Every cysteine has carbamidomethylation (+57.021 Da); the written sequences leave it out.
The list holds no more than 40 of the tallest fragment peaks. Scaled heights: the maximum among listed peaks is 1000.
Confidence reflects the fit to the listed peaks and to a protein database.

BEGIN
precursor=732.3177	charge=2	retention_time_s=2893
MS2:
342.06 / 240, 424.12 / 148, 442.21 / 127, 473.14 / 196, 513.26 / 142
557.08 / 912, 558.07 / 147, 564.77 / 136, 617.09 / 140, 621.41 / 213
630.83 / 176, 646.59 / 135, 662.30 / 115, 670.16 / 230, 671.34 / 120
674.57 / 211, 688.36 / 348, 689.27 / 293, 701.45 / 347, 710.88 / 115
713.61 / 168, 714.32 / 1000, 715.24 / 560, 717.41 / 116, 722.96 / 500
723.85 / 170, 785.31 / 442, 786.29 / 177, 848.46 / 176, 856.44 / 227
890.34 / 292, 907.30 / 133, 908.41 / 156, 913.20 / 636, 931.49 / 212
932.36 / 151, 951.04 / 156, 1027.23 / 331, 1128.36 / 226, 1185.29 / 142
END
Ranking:
#1 GFMTNGADIDECK(+6.02), confident
Formula: C53[13C]6H92N16O23S2
Monoisotopic mass: 1462.6164 Da
Matched intensity: 46%
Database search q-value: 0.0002
Precursor neutral mass: 1462.621 Da
Peak assignments:
ion	m/z
y3-H2O	424.12
y3	442.21
y4	557.08
y4+i	558.07
y10(2+)	564.77
y5	670.16
y5+i	671.34
precursor-H2O(2+)	722.96
y6	785.31
y6+i	786.29
y7	856.44
b9-NH3	890.34
b9	907.30
y8	913.20
y9	1027.23
y10	1128.36

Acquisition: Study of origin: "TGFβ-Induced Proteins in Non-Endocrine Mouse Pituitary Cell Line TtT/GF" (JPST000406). Sample origin: Mus musculus. Sample conditions: strain: TtT/GF; material: cultured cells; silac mix: vehicle (light) and TGFβ (heavy); fraction: fraction 2. Proteolytic enzyme: trypsin. Instrument | LTQ Orbitrap. Low-resolution MS/MS; allow 0.5 m/z on fragment masses.